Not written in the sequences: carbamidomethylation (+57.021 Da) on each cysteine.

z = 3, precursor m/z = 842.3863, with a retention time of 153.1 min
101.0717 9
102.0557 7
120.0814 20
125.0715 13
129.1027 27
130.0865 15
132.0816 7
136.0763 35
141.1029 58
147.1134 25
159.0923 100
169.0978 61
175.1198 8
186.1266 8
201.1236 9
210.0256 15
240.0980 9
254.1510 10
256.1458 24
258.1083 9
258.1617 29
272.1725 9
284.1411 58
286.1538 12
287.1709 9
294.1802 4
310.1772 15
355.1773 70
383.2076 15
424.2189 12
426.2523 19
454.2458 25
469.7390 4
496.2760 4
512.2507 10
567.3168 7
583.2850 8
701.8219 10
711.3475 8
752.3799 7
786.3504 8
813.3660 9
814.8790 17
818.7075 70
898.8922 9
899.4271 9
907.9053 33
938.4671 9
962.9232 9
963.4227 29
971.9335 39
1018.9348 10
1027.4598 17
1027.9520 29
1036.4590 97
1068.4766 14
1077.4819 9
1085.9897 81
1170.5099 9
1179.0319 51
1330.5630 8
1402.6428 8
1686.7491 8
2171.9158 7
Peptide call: APWVEQEGPEYWDRETQNYK
P(correct): 99%
Mods: none
Elemental formula: C114H157N29O37
Calculated mass: 2524.1295 Da
Intensity explained: 84%
Cleavages seen: 12 of 19
Precursor neutral mass: 2524.137 Da
Stretches of unproven order: E7-G8, P9-E10, Y11-D13, R14-Q17
Marked peaks: 159.0923 W immonium, 1036.4590 y16++, 1085.9897 y17++, 818.7075 y19+++, 355.1773 b3, 169.0978 b2, 141.1029 a2, 284.1411 PW internal, 1179.0319 y18++, 971.9335 y15++, 136.0763 Y immonium, 907.9053 y14++, 963.4227 y15-NH3++, 258.1617 WV-CO internal, 129.1027 y1-H2O, 454.2458 b4, 147.1134 y1, 256.1458 PW-CO internal, 426.2523 a4, 814.8790 y12++, 1027.4598 y16-H2O++, 130.0865 y1-NH3, 310.1772 y2, 383.2076 PWV internal, 424.2189 y3, 286.1538 WV internal, 512.2507 PWVE internal, 701.8219 y10++, 898.8922 y14-H2O++, 1170.5099 y18-NH3++, 101.0717 Q immonium, 1077.4819 y17-NH3++, 258.1083 EQ internal, 938.4671 y7, 240.0980 EQ-H2O internal, 962.9232 y15-H2O++, 583.2850 b5, 786.3504 y18+++, 711.3475 b6, 1402.6428 y10, 102.0557 E immonium, 469.7390 y7++

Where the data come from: The sample analysed here came from Homo sapiens. Experimental condition: material: cell line; strain: IGROV1. Ion dissociation was performed by HCD.